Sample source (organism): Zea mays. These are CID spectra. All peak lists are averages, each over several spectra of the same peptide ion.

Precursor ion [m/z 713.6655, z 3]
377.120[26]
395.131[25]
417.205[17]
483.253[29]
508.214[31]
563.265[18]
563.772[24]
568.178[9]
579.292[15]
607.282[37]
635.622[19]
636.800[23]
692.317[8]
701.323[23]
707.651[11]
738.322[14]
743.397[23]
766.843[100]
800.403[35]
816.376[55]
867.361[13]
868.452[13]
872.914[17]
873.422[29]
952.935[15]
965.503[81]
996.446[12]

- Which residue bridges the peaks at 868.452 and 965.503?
  For a gap of 97.051, the match is proline (P), with residue mass 97.053.

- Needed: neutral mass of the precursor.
  Take the m/z, subtract 1.00728, multiply what remains by 3, and you get 2137.975 Da.

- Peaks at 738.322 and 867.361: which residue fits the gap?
  With a residue mass of 129.043, glutamate (E) matches the gap of 129.039.

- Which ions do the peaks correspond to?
  y8 = 868.452, y9 = 965.503, y9++ = 483.253, y10++ = 563.265, y11++ = 636.800, y12++ = 701.323, y13++ = 766.843, y14++ = 816.376, y15++ = 872.914, y16++ = 952.935, y16+++ = 635.622, y17++ = 996.446, b3 = 395.131, b4 = 508.214, b5 = 607.282, b6 = 738.322, b7 = 867.361, y12-H2O++ = 692.317, b3-H2O = 377.120, a5 = 579.292, parent-H2O+++ = 707.651, int MEFC(cam) = 568.178, y10++ iso1 = 563.772, y15++ iso1 = 873.422

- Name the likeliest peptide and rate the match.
  1) FSC(cam)LVMEFC(cam)PGGDLHTLR: 99%